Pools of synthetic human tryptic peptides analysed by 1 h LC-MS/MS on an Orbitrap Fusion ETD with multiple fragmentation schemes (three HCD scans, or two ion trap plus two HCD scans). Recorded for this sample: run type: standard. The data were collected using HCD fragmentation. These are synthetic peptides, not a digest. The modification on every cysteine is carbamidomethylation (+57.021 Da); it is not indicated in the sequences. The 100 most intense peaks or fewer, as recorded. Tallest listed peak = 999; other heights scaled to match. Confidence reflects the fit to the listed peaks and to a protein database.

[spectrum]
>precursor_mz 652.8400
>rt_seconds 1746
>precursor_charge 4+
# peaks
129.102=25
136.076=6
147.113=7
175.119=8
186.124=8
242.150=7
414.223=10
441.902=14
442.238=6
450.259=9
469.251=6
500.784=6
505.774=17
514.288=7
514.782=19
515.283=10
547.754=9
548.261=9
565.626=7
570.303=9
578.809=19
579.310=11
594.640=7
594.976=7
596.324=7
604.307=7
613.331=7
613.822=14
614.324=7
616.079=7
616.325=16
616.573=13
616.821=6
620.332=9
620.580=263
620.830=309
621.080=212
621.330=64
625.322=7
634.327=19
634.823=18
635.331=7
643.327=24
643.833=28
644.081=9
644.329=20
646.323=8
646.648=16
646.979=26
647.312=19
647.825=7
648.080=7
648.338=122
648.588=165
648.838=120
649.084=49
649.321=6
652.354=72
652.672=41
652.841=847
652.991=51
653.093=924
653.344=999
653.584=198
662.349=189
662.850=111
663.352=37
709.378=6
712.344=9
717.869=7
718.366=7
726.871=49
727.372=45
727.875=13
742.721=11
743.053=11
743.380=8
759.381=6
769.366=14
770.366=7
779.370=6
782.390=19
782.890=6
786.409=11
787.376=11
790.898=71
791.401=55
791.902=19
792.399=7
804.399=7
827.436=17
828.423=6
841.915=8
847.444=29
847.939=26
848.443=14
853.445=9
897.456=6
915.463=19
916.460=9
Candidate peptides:
* EPRPSYGKLQEPWGRPQEGQLR	90%
Modifications: none | Formula: C115H178N36O34 | Theoretical neutral mass: 2607.3306 Da | Error: +0.1 ppm | Intensity explained: 88%
Interpreted peaks: y1 (175.119), y7 (827.436), y7++ (414.223), y10++ (613.822), y11++ (662.349), y11+++ (441.902), y12++ (726.871), y13++ (790.898), y14++ (847.444), y19+++ (742.721), y21++++ (620.580), b7 (787.376), b8 (915.463), b9++ (514.782), b10++ (578.809), b11++ (643.327), b15+++ (594.640), y12-H2O++ (717.869), y13-NH3++ (782.390), b6-H2O (712.344), b7-H2O (769.366), b8-H2O (897.456), b9-H2O++ (505.774), b11-H2O++ (634.327), b14-H2O++ (804.399), a7 (759.381), precursor-H2O++++ (648.338), precursor-NH3++++ (648.588), precursor++++ (652.841), internal-GK (186.124), internal-LQ (242.150), imm(Y) (136.076), y11+++ isotope (442.238), b9++ isotope (515.283), b10++ isotope (579.310), b15+++ isotope (594.976), y10++ isotope (614.324), y21++++ isotope (620.830), y21++++ 2nd isotope (621.080), y21++++ 3rd isotope (621.330), b11-H2O++ isotope (634.823), b11++ isotope (643.833), b11++ 2nd isotope (644.329), precursor-NH3++++ isotope (648.838), precursor-NH3++++ 2nd isotope (649.084), precursor++++ isotope (653.093), precursor++++ 2nd isotope (653.344), y11++ isotope (662.850), y11++ 2nd isotope (663.352), y12-H2O++ isotope (718.366), y12++ isotope (727.372), y12++ 2nd isotope (727.875), y19+++ isotope (743.053), b7-H2O isotope (770.366), y13-NH3++ isotope (782.890), y13++ isotope (791.401), y13++ 2nd isotope (791.902), y13++ 3rd isotope (792.399), y14++ isotope (847.939), y14++ 2nd isotope (848.443), b8 isotope (916.460)